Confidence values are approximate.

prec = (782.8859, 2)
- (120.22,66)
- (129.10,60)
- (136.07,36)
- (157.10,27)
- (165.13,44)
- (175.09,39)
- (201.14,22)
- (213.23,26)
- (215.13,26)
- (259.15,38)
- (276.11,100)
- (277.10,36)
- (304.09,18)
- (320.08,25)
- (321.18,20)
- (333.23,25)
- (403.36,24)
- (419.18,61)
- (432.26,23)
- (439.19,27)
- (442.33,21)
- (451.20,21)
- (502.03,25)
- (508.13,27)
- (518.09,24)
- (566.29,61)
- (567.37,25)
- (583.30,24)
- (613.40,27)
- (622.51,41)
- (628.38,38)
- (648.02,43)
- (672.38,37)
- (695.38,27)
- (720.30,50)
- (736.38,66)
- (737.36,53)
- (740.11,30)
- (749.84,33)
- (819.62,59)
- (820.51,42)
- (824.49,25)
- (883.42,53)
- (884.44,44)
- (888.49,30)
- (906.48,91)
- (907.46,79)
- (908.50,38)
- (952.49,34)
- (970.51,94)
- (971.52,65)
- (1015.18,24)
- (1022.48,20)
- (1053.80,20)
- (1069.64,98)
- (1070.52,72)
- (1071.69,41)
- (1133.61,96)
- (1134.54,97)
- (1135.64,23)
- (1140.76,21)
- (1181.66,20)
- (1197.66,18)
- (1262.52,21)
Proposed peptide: GVFQYSFGLM[Oxidation]PFR - 0.99
Mods: oxidation on M10
Formula: C75H105N17O18S
Monoisotopic mass: 1563.7544 Da
Backbone bonds with an ion: 9 of 12
From protein: 2-acylglycerol O-acyltransferase 2 (Mogat2, Q80W94)
Taxon: Mus musculus
Neutral mass: 1563.757 Da
Order not fixed by the main ion series: G1-V2, G8-L9, P11-F12
Assigned peaks:
- (120.22,66) imm(F)
- (129.10,60) a2
- (136.07,36) imm(Y)
- (157.10,27) b2
- (165.13,44) n/a
- (175.09,39) y1
- (201.14,22) n/a
- (213.23,26) n/a
- (215.13,26) n/a
- (259.15,38) n/a
- (276.11,100) a3
- (277.10,36) n/a
- (304.09,18) b3
- (320.08,25) n/a
- (321.18,20) n/a
- (333.23,25) n/a
- (403.36,24) n/a
- (419.18,61) y3
- (432.26,23) b4
- (439.19,27) n/a
- (442.33,21) y7++
- (451.20,21) n/a
- (502.03,25) n/a
- (508.13,27) n/a
- (518.09,24) n/a
- (566.29,61) y4
- (567.37,25) y4 M+1
- (583.30,24) n/a
- (613.40,27) n/a
- (622.51,41) n/a
- (628.38,38) n/a
- (648.02,43) n/a
- (672.38,37) n/a
- (695.38,27) n/a
- (720.30,50) n/a
- (736.38,66) y6
- (737.36,53) n/a
- (740.11,30) n/a
- (749.84,33) n/a
- (819.62,59) n/a
- (820.51,42) n/a
- (824.49,25) n/a
- (883.42,53) y7
- (884.44,44) n/a
- (888.49,30) n/a
- (906.48,91) n/a
- (907.46,79) n/a
- (908.50,38) n/a
- (952.49,34) n/a
- (970.51,94) y8
- (971.52,65) y8 M+1
- (1015.18,24) n/a
- (1022.48,20) n/a
- (1053.80,20) n/a
- (1069.64,98) n/a
- (1070.52,72) n/a
- (1071.69,41) n/a
- (1133.61,96) y9
- (1134.54,97) n/a
- (1135.64,23) n/a
- (1140.76,21) n/a
- (1181.66,20) n/a
- (1197.66,18) n/a
- (1262.52,21) n/a

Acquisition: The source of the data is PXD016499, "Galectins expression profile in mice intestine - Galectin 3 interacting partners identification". Organism(s): Mus musculus. Sample details: strain: C57BL/6; material: jejunum enterocytes. Proteins were cut into peptides with trypsin. For these spectra the fragmentation method was HCD. Fragment masses are of low resolution, good to about 0.5 m/z.